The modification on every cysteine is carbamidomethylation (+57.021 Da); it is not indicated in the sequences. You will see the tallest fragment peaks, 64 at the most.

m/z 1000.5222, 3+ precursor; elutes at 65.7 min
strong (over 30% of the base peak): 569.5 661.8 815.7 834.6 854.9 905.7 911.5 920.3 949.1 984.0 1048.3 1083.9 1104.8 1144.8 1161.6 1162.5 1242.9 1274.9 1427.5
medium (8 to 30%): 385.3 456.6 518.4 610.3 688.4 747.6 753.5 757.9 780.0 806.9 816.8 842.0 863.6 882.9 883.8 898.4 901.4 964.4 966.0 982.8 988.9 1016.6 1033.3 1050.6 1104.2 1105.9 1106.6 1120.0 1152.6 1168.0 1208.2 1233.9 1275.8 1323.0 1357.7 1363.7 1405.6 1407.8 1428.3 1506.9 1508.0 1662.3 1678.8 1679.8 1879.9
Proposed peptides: {"RVEAIKQGNPLDTATMIGAQASTEQLEK": "confident, 99%"}
Theoretical neutral mass: 2998.5393 Da | Share of listed intensity explained: 51% | Measured neutral mass: 2998.545 Da | Residues the ladder does not order: R1-E3, K6-D12, T13-A14, S22-E27
Assignments:
y11	1161.6
y11 iso1	1162.5
b12(2+)	661.8
b17(2+)	920.3
y12	1274.9
b21(2+)	1083.9
b19(2+)	984.0
b5	569.5
b20(2+)	1048.3
y7	834.6
b27(2+)	1427.5
y10	1104.8
y8	905.7
y16	1678.8
y14	1506.9
y13	1405.6
y12 iso1	1275.8
y9-17	1016.6
b3	385.3
y6 or b14(2+)	747.6
y10 iso1	1105.9
y16 iso1	1679.8
b16(2+)	863.6
y20-18(2+)	1050.6
y14 iso1	1508.0
b4	456.6

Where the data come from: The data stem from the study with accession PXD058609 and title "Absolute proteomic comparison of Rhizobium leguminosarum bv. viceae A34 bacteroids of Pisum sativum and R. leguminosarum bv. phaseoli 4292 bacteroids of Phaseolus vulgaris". Recorded for this sample: material: root nodule bacteroids. Digested with trypsin. Instrument and fragmentation method: LTQ Orbitrap, CID. Expect fragment mass errors of up to 0.5 m/z.